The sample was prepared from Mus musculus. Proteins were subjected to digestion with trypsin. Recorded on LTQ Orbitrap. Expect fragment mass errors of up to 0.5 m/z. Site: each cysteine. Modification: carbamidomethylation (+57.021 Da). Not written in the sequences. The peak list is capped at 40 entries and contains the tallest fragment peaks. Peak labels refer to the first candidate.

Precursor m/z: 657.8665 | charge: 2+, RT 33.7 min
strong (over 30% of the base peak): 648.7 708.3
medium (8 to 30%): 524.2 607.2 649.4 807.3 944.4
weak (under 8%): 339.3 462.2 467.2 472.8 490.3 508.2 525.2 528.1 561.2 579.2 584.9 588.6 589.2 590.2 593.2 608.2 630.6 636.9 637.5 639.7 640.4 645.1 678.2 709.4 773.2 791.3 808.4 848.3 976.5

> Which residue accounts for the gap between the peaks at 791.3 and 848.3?
Subtraction gives 57.0, which matches the residue mass of glycine (G) (57.0).

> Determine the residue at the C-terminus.
It is arginine (R).

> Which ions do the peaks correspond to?
467.2 y5; 524.2 y6 +G; 708.3 y8 +AL; 807.3 y9 +V; 944.4 y10 +H; 472.8 y10^2; 508.2 b4; 607.2 b5 +V; 678.2 b6 +A; 791.3 b7 +L; 848.3 b8 +G; 589.2 b5-18; 773.2 b7-18; 648.7 precursor-18^2; 525.2 y6 iso1; 608.2 b5 iso1; 709.4 y8 iso1; 808.4 y9 iso1

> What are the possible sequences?
ELQHVALGGAGTR[+6.0201], high, 99%

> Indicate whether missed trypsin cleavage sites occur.
None present.

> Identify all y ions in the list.
y5, y6, y8, y9 and y10.

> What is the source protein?
Secretory carrier-associated membrane protein 3 (Scamp3, O35609), residues 121 to 133; the same sequence is also encoded elsewhere (other genes: 1).